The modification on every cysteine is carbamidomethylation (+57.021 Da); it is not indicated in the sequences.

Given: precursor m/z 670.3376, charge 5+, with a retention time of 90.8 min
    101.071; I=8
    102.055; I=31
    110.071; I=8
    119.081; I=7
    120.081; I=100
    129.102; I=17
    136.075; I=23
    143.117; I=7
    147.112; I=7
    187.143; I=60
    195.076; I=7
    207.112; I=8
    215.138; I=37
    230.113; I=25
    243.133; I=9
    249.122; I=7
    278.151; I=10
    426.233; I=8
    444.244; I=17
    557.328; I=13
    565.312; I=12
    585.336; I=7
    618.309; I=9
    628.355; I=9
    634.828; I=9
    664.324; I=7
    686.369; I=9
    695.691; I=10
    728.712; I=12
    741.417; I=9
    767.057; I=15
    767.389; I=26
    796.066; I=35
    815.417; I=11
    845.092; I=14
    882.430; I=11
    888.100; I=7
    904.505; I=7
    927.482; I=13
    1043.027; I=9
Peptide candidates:
* TITQIEEFSDVNEGEKEVMKLWNLHVMK (0.90)
PTMs: none
Formula: C148H235N37O47S2
Precursor mass error: -1.8 ppm
Source protein: Polycomb protein SUZ12 (SUZ12, Q15022)
Protein positions: 596-623
Species: Homo sapiens
Neutral mass: 3346.652 Da
Residues the ladder does not order: T1-I2, T3-Q4, N12-L21, W22-V26
Peaks accounted for:
  147.112 y1
  278.151 y2
  927.482 y7
  1043.027 y17²⁺
  695.691 y17³⁺
  728.712 y18³⁺
  767.057 y19³⁺
  796.066 y20³⁺
  845.092 y21³⁺
  888.100 y22³⁺
  215.138 b2
  444.244 b4
  557.328 b5
  686.369 b6
  815.417 b7
  129.102 y1-H2O
  426.233 b4-H2O
  187.143 a2
  230.113 internal TQ
  243.133 internal IE
  101.071 immonium Q
  102.055 immonium E
  110.071 immonium H
  120.081 immonium F
  767.389 y19³⁺ M+1

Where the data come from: Sample source (organism): Homo sapiens. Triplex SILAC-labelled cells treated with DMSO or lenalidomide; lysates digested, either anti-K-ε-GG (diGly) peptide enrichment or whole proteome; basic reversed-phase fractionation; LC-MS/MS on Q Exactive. The protein sample was treated with trypsin for digestion. Method used for fragmentation: HCD.